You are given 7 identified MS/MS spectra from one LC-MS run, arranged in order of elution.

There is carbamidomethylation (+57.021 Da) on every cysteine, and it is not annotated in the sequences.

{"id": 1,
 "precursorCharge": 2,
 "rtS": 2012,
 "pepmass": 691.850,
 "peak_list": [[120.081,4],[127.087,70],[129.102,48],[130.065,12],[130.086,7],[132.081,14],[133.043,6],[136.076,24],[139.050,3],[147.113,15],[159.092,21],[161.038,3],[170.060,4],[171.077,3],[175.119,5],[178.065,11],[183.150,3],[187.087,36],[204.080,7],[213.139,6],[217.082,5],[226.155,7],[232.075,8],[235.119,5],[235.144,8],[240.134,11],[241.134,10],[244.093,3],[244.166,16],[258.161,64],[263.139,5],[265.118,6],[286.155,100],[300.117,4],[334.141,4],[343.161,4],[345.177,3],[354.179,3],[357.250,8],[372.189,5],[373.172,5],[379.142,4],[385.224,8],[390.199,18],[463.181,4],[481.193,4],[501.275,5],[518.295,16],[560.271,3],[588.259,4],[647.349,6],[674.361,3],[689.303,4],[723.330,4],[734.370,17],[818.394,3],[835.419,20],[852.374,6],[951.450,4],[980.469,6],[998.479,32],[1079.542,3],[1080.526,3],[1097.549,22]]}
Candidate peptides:
1. VWVYTSEKNEK (prob. 99%)
Calculated mass: 1381.6878 Da | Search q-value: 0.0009 | Stretches of unproven order: V1-W2, S6-E7, N9-E10
Assigned peaks: 129.102 (y1-H2O), 130.086 (y1-NH3), 136.076 (imm(Y)), 147.113 (y1), 159.092 (imm(W)), 217.082 (internal-SE), 235.144 (internal-VY-CO), 244.093 (internal-NE), 258.161 (a2), 263.139 (internal-VY), 265.118 (internal-YT), 286.155 (b2), 345.177 (internal-SEK), 372.189 (y3-H2O), 373.172 (y3-NH3), 385.224 (b3), 390.199 (y3), 481.193 (internal-YTSE), 518.295 (y4), 734.370 (y6), 818.394 (y7-NH3), 835.419 (y7), 980.469 (y8-H2O), 998.479 (y8), 1079.542 (y9-H2O), 1080.526 (y9-NH3), 1097.549 (y9)

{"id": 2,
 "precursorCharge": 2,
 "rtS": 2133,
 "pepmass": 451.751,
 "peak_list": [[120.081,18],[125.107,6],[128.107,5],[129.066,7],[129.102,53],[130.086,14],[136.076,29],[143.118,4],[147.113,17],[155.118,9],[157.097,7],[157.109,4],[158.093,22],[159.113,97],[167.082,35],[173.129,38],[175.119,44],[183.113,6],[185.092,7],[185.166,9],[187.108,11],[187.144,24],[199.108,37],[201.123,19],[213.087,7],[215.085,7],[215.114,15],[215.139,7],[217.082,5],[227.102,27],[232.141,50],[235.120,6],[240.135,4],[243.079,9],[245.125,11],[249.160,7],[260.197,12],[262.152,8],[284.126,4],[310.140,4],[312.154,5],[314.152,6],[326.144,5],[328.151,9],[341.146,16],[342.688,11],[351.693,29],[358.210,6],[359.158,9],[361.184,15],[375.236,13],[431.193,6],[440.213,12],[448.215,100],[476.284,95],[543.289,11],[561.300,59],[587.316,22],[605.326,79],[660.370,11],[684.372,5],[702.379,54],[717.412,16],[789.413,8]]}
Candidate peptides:
1. LSPETLSR (prob. 99%)
Calculated mass: 901.4869 Da | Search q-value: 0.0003 | Stretches of unproven order: none
Assigned peaks: 157.109 (y1-H2O), 158.093 (y1-NH3), 173.129 (a2), 175.119 (y1), 183.113 (b2-H2O), 201.123 (b2), 245.125 (y2-NH3), 262.152 (y2), 310.140 (internal-PET-H2O), 328.151 (internal-PET), 342.688 (y6-H2O++), 351.693 (y6++), 358.210 (y3-NH3), 375.236 (y3), 476.284 (y4), 587.316 (y5-H2O), 605.326 (y5), 684.372 (y6-H2O), 702.379 (y6), 789.413 (y7)

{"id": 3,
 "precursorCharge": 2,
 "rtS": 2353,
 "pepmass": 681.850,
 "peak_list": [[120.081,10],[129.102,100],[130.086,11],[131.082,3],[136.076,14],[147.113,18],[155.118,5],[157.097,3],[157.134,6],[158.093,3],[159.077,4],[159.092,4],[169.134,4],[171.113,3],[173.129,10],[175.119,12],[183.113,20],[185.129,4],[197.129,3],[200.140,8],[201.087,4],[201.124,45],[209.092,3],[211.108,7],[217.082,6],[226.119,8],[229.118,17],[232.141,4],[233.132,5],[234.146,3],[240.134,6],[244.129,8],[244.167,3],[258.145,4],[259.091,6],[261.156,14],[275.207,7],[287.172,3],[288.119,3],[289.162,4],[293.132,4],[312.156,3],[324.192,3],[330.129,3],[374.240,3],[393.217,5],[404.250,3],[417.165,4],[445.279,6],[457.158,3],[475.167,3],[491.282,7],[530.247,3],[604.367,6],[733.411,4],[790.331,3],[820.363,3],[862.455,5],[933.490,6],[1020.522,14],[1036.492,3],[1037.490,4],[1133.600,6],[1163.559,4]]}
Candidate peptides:
1. AKSEEEMLAINK (prob. 99%)
Calculated mass: 1361.6861 Da | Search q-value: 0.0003 | Stretches of unproven order: A1-K2, E4-L8
Assigned peaks: 129.102 (y1-H2O), 130.086 (y1-NH3), 147.113 (y1), 183.113 (b2-NH3), 200.140 (b2), 244.129 (y2-NH3), 261.156 (y2), 287.172 (b3), 374.240 (y3), 445.279 (y4), 1163.559 (y10)
Apparently also in the isolation window: EVLSAEELSEKK, 2+, precursor 681.36. Ions: 229.118 (b2), 275.207 (y2), 404.250 (y3), 491.282 (y4), 604.367 (y5), 733.411 (y6), 862.455 (y7), 933.490 (y8), 1020.522 (y9), 1133.600 (y10)

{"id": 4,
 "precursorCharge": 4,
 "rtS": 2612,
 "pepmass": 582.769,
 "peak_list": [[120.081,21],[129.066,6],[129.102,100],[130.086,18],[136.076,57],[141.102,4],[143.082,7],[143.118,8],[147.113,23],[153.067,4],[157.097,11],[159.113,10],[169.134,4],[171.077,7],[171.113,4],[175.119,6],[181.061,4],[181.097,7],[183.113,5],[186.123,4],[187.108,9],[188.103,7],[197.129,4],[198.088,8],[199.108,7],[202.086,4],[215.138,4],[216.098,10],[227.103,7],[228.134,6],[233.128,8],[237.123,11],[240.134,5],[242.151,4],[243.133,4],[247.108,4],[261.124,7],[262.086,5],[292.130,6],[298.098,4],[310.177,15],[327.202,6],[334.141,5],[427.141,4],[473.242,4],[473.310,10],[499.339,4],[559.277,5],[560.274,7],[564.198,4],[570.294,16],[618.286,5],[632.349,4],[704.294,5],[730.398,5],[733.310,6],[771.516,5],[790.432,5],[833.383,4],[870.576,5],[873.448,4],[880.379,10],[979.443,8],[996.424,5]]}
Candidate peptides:
1. GVNTYQAGIQYHCHEPYYK (prob. 90%)
Calculated mass: 2327.0430 Da | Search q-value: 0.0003 | Stretches of unproven order: G1-V2, N3-Q6, A7-H12, C13-E15
Assigned peaks: 129.066 (internal-AG), 129.102 (a2), 130.086 (y1-NH3), 136.076 (imm(Y)), 143.118 (internal-GI-CO), 147.113 (y1), 157.097 (b2), 171.113 (internal-GI), 188.103 (internal-NT-CO), 198.088 (internal-NT-H2O), 199.108 (internal-EP-CO), 216.098 (internal-NT), 227.103 (internal-EP), 233.128 (internal-PY-CO), 237.123 (y3++), 242.151 (internal-IQ), 261.124 (internal-PY), 292.130 (internal-YQ), 298.098 (internal-HC), 310.177 (y2), 427.141 (internal-CHE), 473.242 (y3), 564.198 (internal-HCHE), 570.294 (y4), 704.294 (y10-NH3++), 833.383 (y13++), 996.424 (y7)

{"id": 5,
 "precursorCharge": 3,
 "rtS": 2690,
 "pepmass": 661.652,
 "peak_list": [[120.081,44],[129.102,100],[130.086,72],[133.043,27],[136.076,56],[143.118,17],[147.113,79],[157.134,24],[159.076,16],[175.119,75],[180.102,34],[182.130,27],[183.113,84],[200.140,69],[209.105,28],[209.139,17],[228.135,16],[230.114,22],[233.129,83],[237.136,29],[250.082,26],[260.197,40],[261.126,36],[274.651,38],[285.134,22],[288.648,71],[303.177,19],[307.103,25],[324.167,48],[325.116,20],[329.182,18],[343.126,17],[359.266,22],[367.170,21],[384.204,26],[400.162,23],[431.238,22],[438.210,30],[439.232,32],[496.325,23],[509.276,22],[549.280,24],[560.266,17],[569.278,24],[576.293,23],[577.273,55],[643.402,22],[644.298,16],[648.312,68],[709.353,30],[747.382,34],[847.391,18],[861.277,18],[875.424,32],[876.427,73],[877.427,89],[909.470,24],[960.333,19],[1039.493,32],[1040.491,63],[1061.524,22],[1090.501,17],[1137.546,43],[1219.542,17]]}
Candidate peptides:
1. QVTQHAVEGDCDFHVLK (prob. 99%)
Calculated mass: 1981.9316 Da | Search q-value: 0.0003 | Stretches of unproven order: Q1-V2, Q4-V7, G9-F13
Assigned peaks: 120.081 (imm(F)), 129.102 (y1-H2O), 130.086 (y1-NH3), 133.043 (imm(C(cam))), 147.113 (y1), 200.140 (a2), 228.135 (b2), 260.197 (y2), 288.648 (b5-H2O++), 324.167 (b6-H2O++), 329.182 (b3), 359.266 (y3), 384.204 (internal-FHV), 400.162 (internal-DFH), 438.210 (internal-TQHA), 439.232 (b4-H2O), 496.325 (y4), 576.293 (b5-H2O), 577.273 (b5-NH3), 648.312 (b6-NH3), 747.382 (b7-NH3), 876.427 (b8-NH3), 1090.501 (y9), 1219.542 (y10)

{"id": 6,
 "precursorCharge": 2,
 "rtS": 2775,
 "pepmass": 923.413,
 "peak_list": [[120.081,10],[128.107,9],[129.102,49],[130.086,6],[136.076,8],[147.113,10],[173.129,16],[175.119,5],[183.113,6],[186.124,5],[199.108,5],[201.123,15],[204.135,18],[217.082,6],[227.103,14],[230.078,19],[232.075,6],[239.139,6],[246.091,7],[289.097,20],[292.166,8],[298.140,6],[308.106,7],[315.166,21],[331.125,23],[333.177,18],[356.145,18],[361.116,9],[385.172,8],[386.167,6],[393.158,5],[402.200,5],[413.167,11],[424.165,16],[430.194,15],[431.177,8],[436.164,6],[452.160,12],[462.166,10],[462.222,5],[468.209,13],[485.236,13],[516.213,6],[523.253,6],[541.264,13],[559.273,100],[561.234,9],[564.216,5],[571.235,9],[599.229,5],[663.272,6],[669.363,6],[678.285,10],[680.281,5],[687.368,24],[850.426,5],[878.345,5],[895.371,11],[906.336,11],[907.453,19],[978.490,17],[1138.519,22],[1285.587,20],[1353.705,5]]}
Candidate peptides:
1. VTDNMFCAGYKPEEGK (prob. 99%)
Calculated mass: 1844.8073 Da | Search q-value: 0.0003 | Stretches of unproven order: V1-T2, D3-N4
Assigned peaks: 120.081 (imm(F)), 129.102 (y1-H2O), 130.086 (y1-NH3), 136.076 (imm(Y)), 147.113 (y1), 173.129 (a2), 183.113 (b2-H2O), 186.124 (y2-H2O), 199.108 (internal-PE-CO), 201.123 (b2), 204.135 (y2), 217.082 (internal-TD), 227.103 (internal-PE), 230.078 (internal-DN), 232.075 (internal-CA), 246.091 (internal-NM), 289.097 (internal-CAG), 292.166 (internal-YK), 298.140 (b3-H2O), 308.106 (internal-FC), 315.166 (y3-H2O), 331.125 (internal-TDN), 333.177 (y3), 356.145 (internal-PEE), 361.116 (internal-DNM), 393.158 (internal-NMF), 402.200 (a4), 413.167 (b4-NH3), 430.194 (b4), 436.164 (internal-FCAG), 452.160 (internal-CAGY), 462.166 (internal-TDNM), 462.222 (y4), 541.264 (y5-H2O), 559.273 (y5), 561.234 (b5), 669.363 (y6-H2O), 687.368 (y6), 850.426 (y7), 907.453 (y8), 978.490 (y9), 1138.519 (y10), 1285.587 (y11)

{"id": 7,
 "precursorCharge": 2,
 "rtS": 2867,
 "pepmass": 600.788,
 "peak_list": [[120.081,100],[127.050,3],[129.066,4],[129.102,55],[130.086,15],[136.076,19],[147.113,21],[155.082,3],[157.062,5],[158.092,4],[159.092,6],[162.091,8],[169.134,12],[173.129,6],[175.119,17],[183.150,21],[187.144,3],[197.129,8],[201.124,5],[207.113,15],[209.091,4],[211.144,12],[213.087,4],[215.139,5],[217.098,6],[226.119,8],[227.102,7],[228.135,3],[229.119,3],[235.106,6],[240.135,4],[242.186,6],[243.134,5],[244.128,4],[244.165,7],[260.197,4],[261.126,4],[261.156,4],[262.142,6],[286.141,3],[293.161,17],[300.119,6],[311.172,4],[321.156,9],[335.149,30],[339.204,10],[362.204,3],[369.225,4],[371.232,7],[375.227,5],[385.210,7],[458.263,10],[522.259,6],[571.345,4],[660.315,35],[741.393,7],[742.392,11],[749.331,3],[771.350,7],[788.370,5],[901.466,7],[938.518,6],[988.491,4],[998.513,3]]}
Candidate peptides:
1. SDPLQPIDCR (prob. 99%)
Calculated mass: 1199.5605 Da | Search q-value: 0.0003 | Stretches of unproven order: S1-D2, P6-D8
Assigned peaks: 158.092 (y1-NH3), 175.119 (y1), 300.119 (b3), 335.149 (y2), 660.315 (y5), 771.350 (y6-NH3), 788.370 (y6), 901.466 (y7), 998.513 (y8)

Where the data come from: Cleavage enzyme: trypsin. Acquisition details: instrument Q Exactive, fragmentation HCD.